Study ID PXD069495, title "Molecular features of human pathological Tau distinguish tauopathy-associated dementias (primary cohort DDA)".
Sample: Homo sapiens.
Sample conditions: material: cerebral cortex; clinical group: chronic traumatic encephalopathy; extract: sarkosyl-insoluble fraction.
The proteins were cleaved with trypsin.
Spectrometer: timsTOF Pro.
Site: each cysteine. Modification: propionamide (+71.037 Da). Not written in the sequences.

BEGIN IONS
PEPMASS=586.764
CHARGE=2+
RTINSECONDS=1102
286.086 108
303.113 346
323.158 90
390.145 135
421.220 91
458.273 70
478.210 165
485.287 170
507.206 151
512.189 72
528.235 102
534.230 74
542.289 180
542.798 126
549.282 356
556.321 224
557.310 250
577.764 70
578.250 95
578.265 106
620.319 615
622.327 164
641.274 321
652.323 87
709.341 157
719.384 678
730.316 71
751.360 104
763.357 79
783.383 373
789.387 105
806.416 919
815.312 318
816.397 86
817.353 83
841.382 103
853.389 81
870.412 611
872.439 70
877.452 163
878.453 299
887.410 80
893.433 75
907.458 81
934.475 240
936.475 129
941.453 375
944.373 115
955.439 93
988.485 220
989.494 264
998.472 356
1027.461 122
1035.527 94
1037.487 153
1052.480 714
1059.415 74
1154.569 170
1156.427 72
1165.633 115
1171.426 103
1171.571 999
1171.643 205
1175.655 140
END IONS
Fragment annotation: y3+ +VM[+15.9949]R 421.220, y4+ +Q 549.282, y5+ +A 620.319, y6+ +Y 783.383, y7+ +S 870.412, y8+ +A 941.453, y9+ +G 998.472, b3+ +CGA 303.113, b4+ +S 390.145, y4-CH4SO+ 485.287, y5-CH4SO+ 556.321, y6-CH4SO+ 719.384, y7-CH4SO+ 806.416, y7-NH3+ 853.389, y8-CH4SO+ 877.452, y9-CH4SO+ 934.475, prec-H2O++ 577.764, prec-NH3++ 578.250
Candidate: CGASYAQVM[+15.9949]R, probability 99%
Theoretical neutral mass: 1171.5114 Da; Bonds covered: 7 of 9; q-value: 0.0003; Protein match: Thioredoxin reductase 2, mitochondrial (TXNRD2, Q9NNW7); Location: 483-492; Taxon: Homo sapiens; Neutral mass: 1171.513 Da; Order taken from the database: V8-R10